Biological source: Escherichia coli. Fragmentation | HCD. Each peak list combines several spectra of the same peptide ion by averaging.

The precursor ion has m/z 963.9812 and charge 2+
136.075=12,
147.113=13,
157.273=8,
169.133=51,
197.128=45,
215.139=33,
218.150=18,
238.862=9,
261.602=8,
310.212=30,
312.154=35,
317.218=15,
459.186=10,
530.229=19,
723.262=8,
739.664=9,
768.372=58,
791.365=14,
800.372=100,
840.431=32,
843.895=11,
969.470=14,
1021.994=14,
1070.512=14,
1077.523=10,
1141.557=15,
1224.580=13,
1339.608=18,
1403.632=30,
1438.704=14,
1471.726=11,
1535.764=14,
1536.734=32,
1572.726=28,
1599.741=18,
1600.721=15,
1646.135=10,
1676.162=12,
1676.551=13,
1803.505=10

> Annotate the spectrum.
147.113 (y1); 197.128 (b2-H2O); 215.139 (b2); 218.150 (y2); 310.212 (b3-H2O); 312.154 (int(PVD)); 317.218 (y3); 459.186 (int(PVDM[+15.9949])); 530.229 (int(PVDM[+15.9949]A)); 768.372 (y14-CH4SO 2+); 791.365 (y14-H2O 2+); 800.372 (y14 2+); 840.431 (y7); 969.470 (y8); 1070.512 (y9); 1141.557 (y10); 1224.580 (y11-CH4SO); 1339.608 (y12-CH4SO); 1403.632 (y12); 1438.704 (y13-CH4SO); 1599.741 (y14); 1600.721 (y14 iso1)

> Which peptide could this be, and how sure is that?
LTIPVDM[+15.9949]ATEFM[+15.9949]TQVAK
Estimated probability: 0.99

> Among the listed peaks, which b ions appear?
b2.

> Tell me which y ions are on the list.
y1, y2, y3, y7, y8, y9, y10, y12 and y14.

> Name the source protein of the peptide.
Protein YdgA (ydgA, P77804), residues 406 to 422.

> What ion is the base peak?
Ion: y14 2+. m/z: 800.372. Corresponds to the last 14 residues (PVDMATEFMTQVAK), charge 2+.